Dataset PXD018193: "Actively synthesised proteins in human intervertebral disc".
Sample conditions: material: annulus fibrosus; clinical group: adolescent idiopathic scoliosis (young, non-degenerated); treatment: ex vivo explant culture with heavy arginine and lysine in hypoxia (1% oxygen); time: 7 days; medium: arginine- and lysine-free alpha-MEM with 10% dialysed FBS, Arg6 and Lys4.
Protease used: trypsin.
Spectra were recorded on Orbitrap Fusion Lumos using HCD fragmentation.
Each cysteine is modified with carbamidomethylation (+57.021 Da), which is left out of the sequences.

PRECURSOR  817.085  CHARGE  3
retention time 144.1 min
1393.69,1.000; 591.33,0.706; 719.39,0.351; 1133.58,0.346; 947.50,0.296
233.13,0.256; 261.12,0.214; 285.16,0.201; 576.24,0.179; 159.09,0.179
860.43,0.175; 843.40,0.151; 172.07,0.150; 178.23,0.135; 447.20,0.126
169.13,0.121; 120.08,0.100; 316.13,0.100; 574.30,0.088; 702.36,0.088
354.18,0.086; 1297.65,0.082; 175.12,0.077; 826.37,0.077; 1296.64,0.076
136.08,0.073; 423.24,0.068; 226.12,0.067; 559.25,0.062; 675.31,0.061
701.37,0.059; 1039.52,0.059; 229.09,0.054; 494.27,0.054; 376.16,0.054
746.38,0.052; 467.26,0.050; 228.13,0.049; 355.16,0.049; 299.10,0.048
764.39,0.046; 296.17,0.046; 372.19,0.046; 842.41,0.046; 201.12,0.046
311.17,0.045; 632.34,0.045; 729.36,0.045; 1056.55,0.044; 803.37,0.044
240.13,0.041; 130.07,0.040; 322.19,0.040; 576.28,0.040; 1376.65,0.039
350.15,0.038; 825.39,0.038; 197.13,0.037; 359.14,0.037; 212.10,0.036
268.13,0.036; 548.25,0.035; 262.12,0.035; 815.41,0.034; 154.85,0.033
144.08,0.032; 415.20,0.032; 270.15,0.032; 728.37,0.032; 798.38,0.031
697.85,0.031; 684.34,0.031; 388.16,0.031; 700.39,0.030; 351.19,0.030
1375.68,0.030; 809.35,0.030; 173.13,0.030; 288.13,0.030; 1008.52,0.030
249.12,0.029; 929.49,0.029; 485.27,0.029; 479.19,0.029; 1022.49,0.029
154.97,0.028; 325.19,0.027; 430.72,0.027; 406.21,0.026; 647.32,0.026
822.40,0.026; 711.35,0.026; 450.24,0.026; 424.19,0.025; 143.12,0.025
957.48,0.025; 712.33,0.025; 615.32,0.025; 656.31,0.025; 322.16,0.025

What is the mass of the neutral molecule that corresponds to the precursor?
A neutral mass of 2448.233 Da follows from (m/z − 1.00728) × 3.

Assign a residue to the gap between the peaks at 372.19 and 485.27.
That is a gap of 113.08, so it matches leucine or isoleucine (L/I) (residue mass 113.08).

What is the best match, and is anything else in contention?
NGISLFNNPVPYWEVQPATFR
Assignment confidence: 99%

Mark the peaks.
1393.69 y_11 | 591.33 y_5 | 719.39 y_6 | 1133.58 y_9 | 947.50 y_8 | 233.13 internal PY-CO | 261.12 internal PY | 285.16 b_3 | 159.09 Imm-W | 860.43 b_8 | 843.40 b_8-NH3 | 172.07 b_2 | 447.20 internal PYW | 169.13 internal PV-CO | 120.08 Imm-F | 316.13 internal WE | 574.30 y_5-NH3 | 702.36 y_6-NH3 | 354.18 b_4-H2O | 1297.65 y_10 13C | 175.12 y_1 | 1296.64 y_10 | 136.08 Imm-Y | 423.24 y_3 | 226.12 internal QP | 675.31 internal PYWEV | 701.37 y_6-H2O | 1039.52 y_17++ | 229.09 internal NN | 494.27 y_4 | 376.16 internal FNN | 746.38 b_7 | 467.26 b_5-H2O | 228.13 internal VQ | 355.16 b_4-NH3 | 296.17 y_5++ | 372.19 b_4 | 842.41 b_8-H2O | 201.12 internal IS | 311.17 internal NPV | 632.34 b_6 | 729.36 b_7-NH3 | 1056.55 b_10 | 803.37 internal PYWEVQ | 322.19 y_2 | 1376.65 y_11-NH3 | 350.15 internal YW | 197.13 internal PV | 212.10 internal NP | 268.13 b_3-NH3 | 262.12 internal FN | 144.08 a_2 | 415.20 internal WEV | 270.15 internal PAT | 728.37 b_7-H2O | 351.19 y_6-H2O++ | 1375.68 y_11-H2O | 173.13 internal IS-CO | 288.13 internal WE-CO | 249.12 internal TF | 929.49 y_8-H2O | 485.27 b_5 | 479.19 internal YWE | 325.19 internal VQP | 406.21 y_3-NH3 | 957.48 b_9 | 615.32 b_6-NH3 | 322.16 internal YW-CO